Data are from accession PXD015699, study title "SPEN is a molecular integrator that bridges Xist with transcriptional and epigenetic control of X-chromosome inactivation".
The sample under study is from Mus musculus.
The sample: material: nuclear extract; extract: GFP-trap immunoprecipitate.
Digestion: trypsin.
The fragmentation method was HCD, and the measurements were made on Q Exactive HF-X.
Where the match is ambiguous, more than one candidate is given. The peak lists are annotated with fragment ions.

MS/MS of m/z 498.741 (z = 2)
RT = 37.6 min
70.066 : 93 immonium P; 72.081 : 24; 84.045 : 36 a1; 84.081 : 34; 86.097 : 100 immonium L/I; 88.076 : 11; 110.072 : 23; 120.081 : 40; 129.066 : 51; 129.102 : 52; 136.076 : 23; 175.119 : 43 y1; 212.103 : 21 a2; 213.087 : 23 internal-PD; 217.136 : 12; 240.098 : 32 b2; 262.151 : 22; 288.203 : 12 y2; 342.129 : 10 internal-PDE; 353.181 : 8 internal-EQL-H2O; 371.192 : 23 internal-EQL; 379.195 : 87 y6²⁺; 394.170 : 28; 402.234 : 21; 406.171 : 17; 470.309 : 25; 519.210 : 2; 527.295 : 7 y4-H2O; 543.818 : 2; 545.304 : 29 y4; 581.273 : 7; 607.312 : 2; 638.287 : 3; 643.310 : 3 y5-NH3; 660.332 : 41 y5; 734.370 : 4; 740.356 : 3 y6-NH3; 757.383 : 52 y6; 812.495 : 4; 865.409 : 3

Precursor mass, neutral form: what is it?
995.467 Da, which is the difference m/z − 1.00728 multiplied by 2.

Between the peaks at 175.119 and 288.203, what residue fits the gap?
Subtraction gives 113.084, which matches the residue mass of leucine or isoleucine (L/I) (113.084).

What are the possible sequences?
(pyro)-QQPDEQLR
Estimated probability: 0.99

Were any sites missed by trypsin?
Zero missed sites.

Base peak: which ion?
m/z: 86.097 | Ion: immonium L/I | Description: the immonium ion of leucine or isoleucine

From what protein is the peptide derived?
Heterogeneous nuclear ribonucleoprotein L (Hnrnpl, Q8R081), residues 20 to 27.